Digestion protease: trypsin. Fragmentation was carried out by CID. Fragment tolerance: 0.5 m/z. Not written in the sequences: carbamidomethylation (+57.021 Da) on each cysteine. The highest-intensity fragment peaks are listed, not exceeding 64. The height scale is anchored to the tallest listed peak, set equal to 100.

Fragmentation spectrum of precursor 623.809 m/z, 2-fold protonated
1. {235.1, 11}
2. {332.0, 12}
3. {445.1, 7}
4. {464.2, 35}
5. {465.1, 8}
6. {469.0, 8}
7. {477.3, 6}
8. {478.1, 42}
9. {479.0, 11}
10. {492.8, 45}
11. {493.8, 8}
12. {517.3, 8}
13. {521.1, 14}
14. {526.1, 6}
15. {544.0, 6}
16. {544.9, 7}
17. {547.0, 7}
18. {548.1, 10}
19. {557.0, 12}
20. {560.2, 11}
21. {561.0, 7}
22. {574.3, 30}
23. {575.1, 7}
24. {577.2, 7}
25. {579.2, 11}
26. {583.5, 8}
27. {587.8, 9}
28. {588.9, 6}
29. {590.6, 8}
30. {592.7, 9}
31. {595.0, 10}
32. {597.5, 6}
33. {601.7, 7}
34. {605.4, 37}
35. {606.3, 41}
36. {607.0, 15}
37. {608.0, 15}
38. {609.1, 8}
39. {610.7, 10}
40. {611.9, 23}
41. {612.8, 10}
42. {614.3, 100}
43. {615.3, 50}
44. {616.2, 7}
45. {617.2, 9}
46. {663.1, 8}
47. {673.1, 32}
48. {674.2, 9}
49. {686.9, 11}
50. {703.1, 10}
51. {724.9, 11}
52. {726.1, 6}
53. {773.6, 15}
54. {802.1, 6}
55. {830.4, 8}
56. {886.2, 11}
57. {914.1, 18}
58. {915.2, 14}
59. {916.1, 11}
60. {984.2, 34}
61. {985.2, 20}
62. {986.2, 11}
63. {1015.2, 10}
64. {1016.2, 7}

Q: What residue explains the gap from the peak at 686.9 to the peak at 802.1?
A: That is a gap of 115.2, so it matches aspartate (D) (residue mass 115.0).

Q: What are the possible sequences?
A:
  ACENVLDIANK, 99%

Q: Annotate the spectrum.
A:
y3: 332.0
y4: 445.1
b5-NH3: 557.0
y5: 560.2
b5: 574.3
b5 M+1: 575.1
precursor-H2O++: 614.3
y6: 673.1
y6 M+1: 674.2
b6: 686.9
b7: 802.1
y8: 886.2
y9: 1015.2
y9 M+1: 1016.2